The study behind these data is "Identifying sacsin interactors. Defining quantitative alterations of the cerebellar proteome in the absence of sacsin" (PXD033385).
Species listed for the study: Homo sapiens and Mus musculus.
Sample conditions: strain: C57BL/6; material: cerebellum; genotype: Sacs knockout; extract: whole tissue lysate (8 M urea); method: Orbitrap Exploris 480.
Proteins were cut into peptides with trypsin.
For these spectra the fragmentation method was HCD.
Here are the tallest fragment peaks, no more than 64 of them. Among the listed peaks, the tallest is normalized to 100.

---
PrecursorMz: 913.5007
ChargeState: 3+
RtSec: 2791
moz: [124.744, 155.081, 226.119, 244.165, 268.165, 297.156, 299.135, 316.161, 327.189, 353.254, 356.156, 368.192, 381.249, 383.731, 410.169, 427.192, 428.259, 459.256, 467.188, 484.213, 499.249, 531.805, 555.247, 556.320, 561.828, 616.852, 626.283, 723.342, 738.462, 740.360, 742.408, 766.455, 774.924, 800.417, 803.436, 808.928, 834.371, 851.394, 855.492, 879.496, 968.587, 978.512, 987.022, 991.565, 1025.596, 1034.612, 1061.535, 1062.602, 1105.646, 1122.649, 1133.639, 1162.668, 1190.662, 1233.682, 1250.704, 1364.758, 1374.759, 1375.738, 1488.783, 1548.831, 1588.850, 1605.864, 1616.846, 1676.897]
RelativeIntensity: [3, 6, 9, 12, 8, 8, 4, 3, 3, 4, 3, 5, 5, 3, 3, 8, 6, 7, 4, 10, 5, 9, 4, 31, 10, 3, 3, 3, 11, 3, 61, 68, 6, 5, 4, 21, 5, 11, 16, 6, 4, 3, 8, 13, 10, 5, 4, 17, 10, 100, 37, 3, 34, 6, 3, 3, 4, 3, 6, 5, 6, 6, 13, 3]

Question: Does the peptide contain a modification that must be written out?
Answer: No modifications to list.

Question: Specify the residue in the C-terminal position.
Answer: It is lysine (K).

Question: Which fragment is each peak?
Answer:
244.17	y2
459.26	y4
742.41	y7
855.49	y8
1025.60	y10
1122.65	y11
561.83	y11++
1250.70	y12
1364.76	y13
1548.83	y15
774.92	y15++
1605.86	y16
803.44	y16++
1676.90	y17
987.02	y20++
428.26	b4
556.32	b5
327.19	b6++
766.46	b7
383.73	b7++
991.57	b9
1062.60	b10
531.81	b10++
1133.64	b11
1190.66	b12
1488.78	b15
1616.85	b16
808.93	b16++
1233.68	y12-NH3
616.85	y12-H2O++
978.51	y20-NH3++
800.42	b16-NH3++
738.46	a7
1034.61	a10
1105.65	a11
1162.67	a12
1588.85	a16
155.08	internal-GP
226.12	internal-QP
268.17	internal-PGL
297.16	internal-PQA
299.14	internal-PSN
356.16	internal-GPSN
368.19	internal-PQAA
381.25	internal-PGLL
427.19	internal-PSNQ
499.25	internal-PSVSQ

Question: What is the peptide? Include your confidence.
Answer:
1. RATVQPLPQAAGPSNQPGLLPSVSQPK 0.99